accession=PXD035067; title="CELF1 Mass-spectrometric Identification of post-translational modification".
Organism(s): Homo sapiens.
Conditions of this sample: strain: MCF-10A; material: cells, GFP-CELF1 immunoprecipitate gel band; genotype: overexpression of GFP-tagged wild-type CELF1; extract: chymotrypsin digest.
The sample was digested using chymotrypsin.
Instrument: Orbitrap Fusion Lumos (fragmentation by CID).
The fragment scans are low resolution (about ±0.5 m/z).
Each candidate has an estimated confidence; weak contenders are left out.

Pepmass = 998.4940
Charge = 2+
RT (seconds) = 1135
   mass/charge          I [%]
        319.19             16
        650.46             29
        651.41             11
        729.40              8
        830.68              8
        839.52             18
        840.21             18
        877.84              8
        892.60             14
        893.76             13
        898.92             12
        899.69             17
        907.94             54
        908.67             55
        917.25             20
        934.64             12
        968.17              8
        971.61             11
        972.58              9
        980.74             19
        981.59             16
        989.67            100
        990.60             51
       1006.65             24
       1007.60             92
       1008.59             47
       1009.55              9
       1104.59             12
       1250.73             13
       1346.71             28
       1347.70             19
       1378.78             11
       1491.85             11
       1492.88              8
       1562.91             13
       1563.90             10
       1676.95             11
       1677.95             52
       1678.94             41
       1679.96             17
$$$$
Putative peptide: KIRHN[Deamidated]IEDGSVQLADHY
Probability correct: 0.95
Elemental formula: C86H134N26O29 | Calculated mass: 1994.9810 Da | Share of listed intensity explained: 57% | Bonds covered: 11 of 16 | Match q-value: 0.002 | Protein: Green fluorescent protein (GFP, P42212) | Position in protein: 166-182 | Protein's organism: Aequorea victoria | Order not fixed by the main ion series: R3-N5, I6-E7, G9-V11
Annotated peaks: y2 at 319.19 | b5 at 650.46 | b5 M+1 at 651.41 | y6-17 at 729.40 | b15^2 at 839.52 | y15^2 at 877.84 | b7 at 892.60 | b16^2 at 907.94 | y16^2 at 934.64 | y9-18 at 971.61 | b8 at 1007.60 | b8 M+1 at 1008.59 | y10 at 1104.59 | b11 at 1250.73 | y12 at 1346.71 | y12 M+1 at 1347.70 | b12 at 1378.78 | b13 at 1491.85 | b13 M+1 at 1492.88 | b14 at 1562.91 | b14 M+1 at 1563.90 | b15 at 1677.95 | b15 M+1 at 1678.94